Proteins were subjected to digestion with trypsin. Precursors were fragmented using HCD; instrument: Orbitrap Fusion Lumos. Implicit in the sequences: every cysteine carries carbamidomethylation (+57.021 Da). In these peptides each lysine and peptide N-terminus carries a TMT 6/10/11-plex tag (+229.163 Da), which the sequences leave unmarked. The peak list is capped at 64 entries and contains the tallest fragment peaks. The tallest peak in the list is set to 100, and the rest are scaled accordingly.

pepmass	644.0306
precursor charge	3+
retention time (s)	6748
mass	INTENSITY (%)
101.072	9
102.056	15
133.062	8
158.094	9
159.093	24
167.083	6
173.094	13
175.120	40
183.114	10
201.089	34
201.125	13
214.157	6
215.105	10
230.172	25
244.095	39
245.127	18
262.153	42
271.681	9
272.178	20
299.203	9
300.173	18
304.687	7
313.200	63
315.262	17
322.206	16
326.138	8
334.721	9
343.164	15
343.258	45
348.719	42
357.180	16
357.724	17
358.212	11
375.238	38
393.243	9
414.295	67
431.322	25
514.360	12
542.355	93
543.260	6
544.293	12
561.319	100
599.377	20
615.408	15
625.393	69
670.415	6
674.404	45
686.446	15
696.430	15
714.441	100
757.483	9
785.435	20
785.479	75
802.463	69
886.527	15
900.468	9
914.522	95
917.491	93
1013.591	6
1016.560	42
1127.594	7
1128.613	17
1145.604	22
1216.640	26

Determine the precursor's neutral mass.
1929.070 Da; that is (m/z − 1.00728) times 3.

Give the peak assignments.
| m/z | ion |
|---|---|
| 175.120 | y1 |
| 262.153 | y2 |
| 375.238 | y3 |
| 561.319 | y4 |
| 674.404 | y5 |
| 802.463 | y6 |
| 917.491 | y7 |
| 1016.560 | y8 |
| 1145.604 | y9 |
| 1216.640 | y10 |
| 343.258 | b1 |
| 414.295 | b2 |
| 542.355 | b3 |
| 714.441 | b5 |
| 785.479 | b6 |
| 914.522 | b7 |
| 1013.591 | b8 |
| 1128.613 | b9 |
| 158.094 | y1-17 |
| 245.127 | y2-17 |
| 358.212 | y3-17 |
| 544.293 | y4-17 |
| 785.435 | y6-17 |
| 900.468 | y7-17 |
| 1127.594 | y9-18 |
| 625.393 | b4-18 |
| 696.430 | b5-18 |
| 315.262 | a1 |
| 514.360 | a3 |
| 686.446 | a5 |
| 757.483 | a6 |
| 886.527 | a7 |
| 173.094 | internal TA |
| 183.114 | internal LS-18 |
| 201.089 | internal AE |
| 201.125 | internal LS |
| 215.105 | internal VD |
| 244.095 | internal DQ |
| 272.178 | internal IW-28 |
| 300.173 | internal IW |
| 343.164 | internal VDQ |
| 357.180 | internal DQI |
| 543.260 | internal DQIW |
| 101.072 | imm(Q) |
| 102.056 | imm(E) |
| 159.093 | imm(W) |
| 230.172 | intact tag |

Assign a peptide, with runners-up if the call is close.
IAQTAAEVDQIWLSR
Confidence in the match: 0.99
Competing matches: n/a

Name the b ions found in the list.
b1, b2, b3, b5, b6, b7, b8 and b9.

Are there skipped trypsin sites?
No, none.

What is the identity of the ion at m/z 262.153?
m/z 262.153 is due to y2, that is, the last 2 residues (SR), charge 1+.

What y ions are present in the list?
y1, y2, y3, y4, y5, y6, y7, y8, y9 and y10.